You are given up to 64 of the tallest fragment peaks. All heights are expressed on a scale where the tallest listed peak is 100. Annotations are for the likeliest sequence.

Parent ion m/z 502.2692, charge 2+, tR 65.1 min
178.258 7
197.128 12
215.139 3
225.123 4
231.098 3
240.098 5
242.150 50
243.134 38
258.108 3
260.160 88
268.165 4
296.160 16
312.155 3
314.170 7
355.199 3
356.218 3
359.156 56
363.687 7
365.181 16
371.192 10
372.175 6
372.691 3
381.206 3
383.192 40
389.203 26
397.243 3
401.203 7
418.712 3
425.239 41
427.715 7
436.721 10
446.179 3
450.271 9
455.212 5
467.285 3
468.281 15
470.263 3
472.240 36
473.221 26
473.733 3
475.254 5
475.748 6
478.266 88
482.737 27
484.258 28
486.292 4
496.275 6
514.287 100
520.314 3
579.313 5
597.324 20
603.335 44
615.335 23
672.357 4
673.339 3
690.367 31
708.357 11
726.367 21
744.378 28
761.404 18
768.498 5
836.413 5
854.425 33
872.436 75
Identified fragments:
| m/z | ion |
|---|---|
| 260.160 | y_2 |
| 389.203 | y_3 |
| 603.335 | y_5 |
| 690.367 | y_6 |
| 761.404 | y_7 |
| 243.134 | b_2 |
| 314.170 | b_3 |
| 401.203 | b_4 |
| 514.287 | b_5 |
| 615.335 | b_6 |
| 744.378 | b_7 |
| 872.436 | b_8 |
| 242.150 | y_2-H2O |
| 371.192 | y_3-H2O |
| 372.175 | y_3-NH3 |
| 472.240 | y_4-H2O |
| 473.221 | y_4-NH3 |
| 672.357 | y_6-H2O |
| 673.339 | y_6-NH3 |
| 225.123 | b_2-H2O |
| 296.160 | b_3-H2O |
| 383.192 | b_4-H2O |
| 496.275 | b_5-H2O |
| 597.324 | b_6-H2O |
| 726.367 | b_7-H2O |
| 854.425 | b_8-H2O |
| 215.139 | a_2 |
| 486.292 | a_5 |
| 231.098 | internal TE |
| 240.098 | internal EQ-H2O |
| 258.108 | internal EQ |
| 359.156 | internal TEQ |
First choice: EIASITEQL, probability 99%
Calculated mass: 1002.5233 Da | Error: +0.5 ppm | Cleavages seen: 7 of 8 | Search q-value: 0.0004 | Source protein: Telomere-associated protein RIF1 (RIF1, Q5UIP0) | Residues: 220-228 | Order taken from the database: E1-I2

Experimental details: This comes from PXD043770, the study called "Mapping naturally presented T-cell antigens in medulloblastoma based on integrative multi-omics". Species of origin: Homo sapiens. Sample details: material: brain tumor tissue; clinical group: medulloblastoma; extract: HLA class I immunoprecipitation (W6/32). No protease was used to prepare these peptides. Instrument and fragmentation method: Orbitrap Fusion Lumos, CID.